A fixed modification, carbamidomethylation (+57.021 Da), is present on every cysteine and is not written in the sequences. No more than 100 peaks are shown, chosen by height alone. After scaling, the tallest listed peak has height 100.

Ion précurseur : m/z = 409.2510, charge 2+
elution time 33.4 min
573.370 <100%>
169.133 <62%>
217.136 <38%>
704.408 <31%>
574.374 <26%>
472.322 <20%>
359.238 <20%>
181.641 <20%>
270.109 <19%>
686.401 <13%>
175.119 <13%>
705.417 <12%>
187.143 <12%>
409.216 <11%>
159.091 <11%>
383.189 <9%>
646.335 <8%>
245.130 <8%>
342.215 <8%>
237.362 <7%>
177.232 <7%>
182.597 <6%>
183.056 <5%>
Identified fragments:
175.12 → y1
359.24 → y3
472.32 → y4
573.37 → y5
704.41 → y6
245.13 → b2
342.22 → y3-NH3
686.40 → y6-H2O
217.14 → a2
574.37 → y5 M+1
705.42 → y6 M+1
Best match: LMTIAIR [0.99]
Calculated mass: 816.4891 Da | Explained intensity: 62% | Bond coverage: 5 of 6 | Protein's organism: Saccharomyces cerevisiae | Measured neutral mass: 816.487 Da | Order not shown by the fragments: A5-I6

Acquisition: The sample material stems from Saccharomyces cerevisiae. Sample details: strain: BY4741; material: isolated vacuoles; genotype: vps35 deletion; time: stationary phase. Proteins were digested with trypsin. MS instrument: Orbitrap Eclipse | fragmentation: HCD.